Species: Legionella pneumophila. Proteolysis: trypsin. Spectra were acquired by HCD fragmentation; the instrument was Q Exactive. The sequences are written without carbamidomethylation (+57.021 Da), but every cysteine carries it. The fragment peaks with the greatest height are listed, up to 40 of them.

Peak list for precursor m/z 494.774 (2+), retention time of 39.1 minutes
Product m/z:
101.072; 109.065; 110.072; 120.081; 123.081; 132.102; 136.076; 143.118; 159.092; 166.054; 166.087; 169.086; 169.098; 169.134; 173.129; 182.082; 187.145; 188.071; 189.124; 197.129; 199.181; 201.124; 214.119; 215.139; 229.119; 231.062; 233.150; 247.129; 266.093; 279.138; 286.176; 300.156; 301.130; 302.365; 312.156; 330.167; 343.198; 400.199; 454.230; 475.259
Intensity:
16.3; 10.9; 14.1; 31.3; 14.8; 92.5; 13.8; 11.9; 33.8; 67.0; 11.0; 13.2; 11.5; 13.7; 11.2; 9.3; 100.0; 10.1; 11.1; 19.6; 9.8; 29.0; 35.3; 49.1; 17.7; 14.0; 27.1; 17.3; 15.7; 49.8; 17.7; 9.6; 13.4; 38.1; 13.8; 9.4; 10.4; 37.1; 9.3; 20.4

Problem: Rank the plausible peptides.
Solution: TIALDPVLM[Oxidation]
How sure: 0.99

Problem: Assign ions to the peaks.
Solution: 166.054 is y1; 187.145 is a2; 197.129 is b2-H2O; 215.139 is b2; 279.138 is y2; 286.176 is b3; 300.156 is int(ALD); 312.156 is int(DPV); 475.259 is y4

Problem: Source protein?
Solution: ABC transporter ATP-binding protein (JBJ86_11145, A0AAN5T257), residues 155 to 163 (other genes whose proteins hold it: 3).